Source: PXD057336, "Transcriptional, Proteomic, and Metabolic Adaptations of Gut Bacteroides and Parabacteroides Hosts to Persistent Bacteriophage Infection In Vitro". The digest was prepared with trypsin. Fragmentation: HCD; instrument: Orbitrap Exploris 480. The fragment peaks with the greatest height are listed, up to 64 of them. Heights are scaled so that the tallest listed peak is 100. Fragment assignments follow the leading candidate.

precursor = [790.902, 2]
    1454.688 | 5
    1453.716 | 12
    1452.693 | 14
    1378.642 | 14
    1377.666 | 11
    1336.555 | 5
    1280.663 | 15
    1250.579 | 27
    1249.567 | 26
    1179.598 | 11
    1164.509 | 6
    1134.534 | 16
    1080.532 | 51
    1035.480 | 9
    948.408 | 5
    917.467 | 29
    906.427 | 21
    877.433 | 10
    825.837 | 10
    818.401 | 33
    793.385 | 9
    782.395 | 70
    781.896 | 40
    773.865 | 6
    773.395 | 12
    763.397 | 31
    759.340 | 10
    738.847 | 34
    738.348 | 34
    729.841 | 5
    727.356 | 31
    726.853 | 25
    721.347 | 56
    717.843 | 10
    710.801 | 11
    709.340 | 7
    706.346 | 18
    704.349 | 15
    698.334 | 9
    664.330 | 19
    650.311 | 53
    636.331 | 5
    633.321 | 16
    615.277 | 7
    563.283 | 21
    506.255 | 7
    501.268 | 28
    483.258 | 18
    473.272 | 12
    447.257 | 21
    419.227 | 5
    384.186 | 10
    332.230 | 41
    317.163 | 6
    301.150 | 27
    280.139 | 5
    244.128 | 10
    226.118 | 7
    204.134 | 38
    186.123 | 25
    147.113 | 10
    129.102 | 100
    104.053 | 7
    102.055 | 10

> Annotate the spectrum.
ion	m/z
y1 +K	147.113
y2 +G	204.134
y3 +K	332.230
y4 +D	447.257
y6 +GE	633.321
y7 +A	704.349
y8 +N	818.401
y9 +V	917.467
y10 +Y	1080.532
y11 +V	1179.598
y12 +T	1280.663
y13²⁺ +D	698.334
y14 +G	1452.693
y14²⁺	726.853
b2 +KG	186.123
b3 +D	301.150
b5 +TV	501.268
b6 +Y	664.330
b7 +V	763.397
b8 +N	877.433
b11 +AGE	1134.534
b12 +D	1249.567
b13 +K	1377.666
b14²⁺ +G	717.843
y1-H2O	129.102
y13-NH3	1378.642
b4-H2O	384.186
b5-H2O	483.258
b14-NH3²⁺	709.340
a5	473.272
a6	636.331
precursor-H2O²⁺	781.896
precursor-NH3²⁺	782.395
int(DK)	244.128
E immonium	102.055
y14²⁺ iso1	727.356
b12 iso1	1250.579

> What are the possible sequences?
KGDTVYVNAGEDKGK 99%
Further peaks fit a co-eluting peptide: MGKPEEM(ox)ETGTEENAASGSGNTK [z=3] - b3 317.163, y4 419.227, y5 506.255, y7 650.311, y8 721.347, y10 906.427, y12 1164.509